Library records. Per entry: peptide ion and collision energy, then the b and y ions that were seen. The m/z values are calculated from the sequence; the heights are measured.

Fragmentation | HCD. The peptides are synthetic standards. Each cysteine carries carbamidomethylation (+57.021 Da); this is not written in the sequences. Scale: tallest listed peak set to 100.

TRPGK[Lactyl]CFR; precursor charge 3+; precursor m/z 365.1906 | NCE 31
m/z 129.58 I 3 "b2++"
m/z 161.60 I 2 "y2++"
m/z 175.12 I 100 "y1+"
m/z 206.62 I 5 "b4++"
m/z 258.16 I 51 "b2+"
m/z 306.68 I 12 "b5++"
m/z 322.19 I 49 "y2+"
m/z 370.18 I 7 "y5++"
m/z 386.69 I 1 "b6++"
m/z 412.23 I 20 "b4+"
m/z 612.35 I 17 "b5+"
m/z 739.36 I 17 "y5+"

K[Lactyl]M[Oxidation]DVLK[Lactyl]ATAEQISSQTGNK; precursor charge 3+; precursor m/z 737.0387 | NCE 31
m/z 131.08 I 4 "y2++"
m/z 147.11 I 74 "y1+"
m/z 232.10 I 5 "b3++"
m/z 261.16 I 61 "y2+"
m/z 318.18 I 14 "y3+"
m/z 348.16 I 9 "b2+"
m/z 417.72 I 2 "y8++"
m/z 438.23 I 82 "b6++"
m/z 473.75 I 3 "b7++"
m/z 481.75 I 2 "y9++"
m/z 524.27 I 10 "b8++"
m/z 547.28 I 11 "y5+"
m/z 559.79 I 7 "b9++"
m/z 562.25 I 16 "b4+"
m/z 581.79 I 4 "y11++"
m/z 624.31 I 12 "b10++"
m/z 634.32 I 29 "y6+"
m/z 675.34 I 42 "b5+"
m/z 688.34 I 20 "b11++"
m/z 721.35 I 61 "y7+"
m/z 788.40 I 2 "b13++"
m/z 824.43 I 10 "y15++"
m/z 831.92 I 4 "b14++"
m/z 834.43 I 38 "y8+"
m/z 875.45 I 25 "b6+"
m/z 931.48 I 3 "y17++"
m/z 946.49 I 19 "b7+"
m/z 962.49 I 65 "y9+"
m/z 974.98 I 2 "b17++"
m/z 1005.00 I 11 "y18++"
m/z 1047.54 I 7 "b8+"
m/z 1091.53 I 100 "y10+"
m/z 1118.58 I 15 "b9+"
m/z 1162.57 I 1 "y11+"
m/z 1247.62 I 3 "b10+"
m/z 1263.62 I 10 "y12+"
m/z 1334.65 I 7 "y13+"
m/z 1488.76 I 1 "b12+"

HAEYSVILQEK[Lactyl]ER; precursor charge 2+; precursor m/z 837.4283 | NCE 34
m/z 175.12 I 50 "y1+"
m/z 209.10 I 100 "b2+"
m/z 338.15 I 21 "b3+"
m/z 501.21 I 17 "b4+"
m/z 504.28 I 17 "y3+"
m/z 588.24 I 8 "b5+"
m/z 687.31 I 13 "b6+"
m/z 761.38 I 17 "y5+"
m/z 874.46 I 43 "y6+"
m/z 987.55 I 52 "y7+"
m/z 1086.62 I 30 "y8+"
m/z 1173.65 I 44 "y9+"
m/z 1336.71 I 58 "y10+"
m/z 1465.75 I 82 "y11+"
m/z 1536.79 I 61 "y12+"

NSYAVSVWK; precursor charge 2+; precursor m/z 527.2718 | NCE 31
m/z 147.11 I 92 "y1+"
m/z 202.08 I 43 "b2+"
m/z 333.19 I 87 "y2+"
m/z 345.20 I 6 "y6++"
m/z 365.15 I 30 "b3+"
m/z 426.73 I 2 "y7++"
m/z 432.26 I 19 "y3+"
m/z 436.18 I 11 "b4+"
m/z 519.29 I 66 "y4+"
m/z 618.36 I 44 "y5+"
m/z 689.40 I 100 "y6+"
m/z 852.46 I 64 "y7+"
m/z 907.43 I 2 "b8+"
m/z 939.49 I 2 "y8+"

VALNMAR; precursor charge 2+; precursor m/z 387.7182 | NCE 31
m/z 171.11 I 50 "b2+"
m/z 175.12 I 24 "y1+"
m/z 246.16 I 11 "y2+"
m/z 284.20 I 2 "b3+"
m/z 302.67 I 3 "y5++"
m/z 338.18 I 2 "y6++"
m/z 377.20 I 14 "y3+"
m/z 398.24 I 1 "b4+"
m/z 491.24 I 57 "y4+"
m/z 600.32 I 1 "b6+"
m/z 604.32 I 100 "y5+"
m/z 675.36 I 63 "y6+"

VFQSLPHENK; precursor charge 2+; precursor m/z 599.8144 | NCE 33
m/z 147.11 I 6 "y1+"
m/z 247.14 I 22 "b2+"
m/z 261.16 I 13 "y2+"
m/z 375.20 I 10 "b3+"
m/z 390.20 I 12 "y3+"
m/z 462.23 I 6 "b4+"
m/z 476.75 I 5 "y8++"
m/z 527.26 I 19 "y4+"
m/z 550.28 I 4 "y9++"
m/z 624.31 I 100 "y5+"
m/z 737.39 I 14 "y6+"
m/z 824.43 I 66 "y7+"
m/z 952.48 I 26 "y8+"
m/z 1099.55 I 10 "y9+"

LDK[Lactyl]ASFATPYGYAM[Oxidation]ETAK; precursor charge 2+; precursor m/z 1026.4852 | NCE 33
m/z 147.11 I 22 "y1+"
m/z 218.15 I 7 "y2+"
m/z 229.12 I 14 "b2+"
m/z 319.20 I 7 "y3+"
m/z 429.23 I 64 "b3+"
m/z 448.24 I 6 "y4+"
m/z 500.27 I 17 "b4+"
m/z 587.30 I 10 "b5+"
m/z 595.28 I 21 "y5+"
m/z 666.31 I 18 "y6+"
m/z 805.41 I 6 "b7+"
m/z 829.38 I 6 "y7+"
m/z 886.40 I 25 "y8+"
m/z 1049.46 I 9 "y9+"
m/z 1146.51 I 100 "y10+"
m/z 1166.57 I 7 "b10+"
m/z 1247.56 I 32 "y11+"
m/z 1318.60 I 26 "y12+"
m/z 1465.67 I 10 "y13+"
m/z 1552.70 I 20 "y14+"